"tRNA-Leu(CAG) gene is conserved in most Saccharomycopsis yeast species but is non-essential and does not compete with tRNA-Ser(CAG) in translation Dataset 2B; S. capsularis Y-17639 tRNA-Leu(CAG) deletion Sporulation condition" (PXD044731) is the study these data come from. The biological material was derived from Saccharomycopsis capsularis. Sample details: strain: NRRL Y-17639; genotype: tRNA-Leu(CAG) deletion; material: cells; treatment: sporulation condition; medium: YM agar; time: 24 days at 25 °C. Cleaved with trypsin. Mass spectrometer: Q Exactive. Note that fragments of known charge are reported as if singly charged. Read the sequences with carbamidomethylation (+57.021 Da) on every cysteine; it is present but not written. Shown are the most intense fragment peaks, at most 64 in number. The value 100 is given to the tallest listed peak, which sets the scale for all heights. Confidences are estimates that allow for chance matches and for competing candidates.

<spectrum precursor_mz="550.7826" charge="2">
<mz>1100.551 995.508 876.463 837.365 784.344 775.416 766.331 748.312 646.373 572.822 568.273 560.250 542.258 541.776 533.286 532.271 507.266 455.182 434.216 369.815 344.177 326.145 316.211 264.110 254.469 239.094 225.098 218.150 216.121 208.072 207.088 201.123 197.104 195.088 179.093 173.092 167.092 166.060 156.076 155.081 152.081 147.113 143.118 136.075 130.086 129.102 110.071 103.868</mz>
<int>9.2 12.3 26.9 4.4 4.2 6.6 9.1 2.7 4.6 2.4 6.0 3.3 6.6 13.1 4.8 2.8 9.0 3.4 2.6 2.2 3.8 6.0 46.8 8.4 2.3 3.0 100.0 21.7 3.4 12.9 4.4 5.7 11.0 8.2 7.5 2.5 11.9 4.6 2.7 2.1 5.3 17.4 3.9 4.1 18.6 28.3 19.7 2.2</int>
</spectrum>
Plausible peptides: no confident match
Neutral mass: 1099.551 Da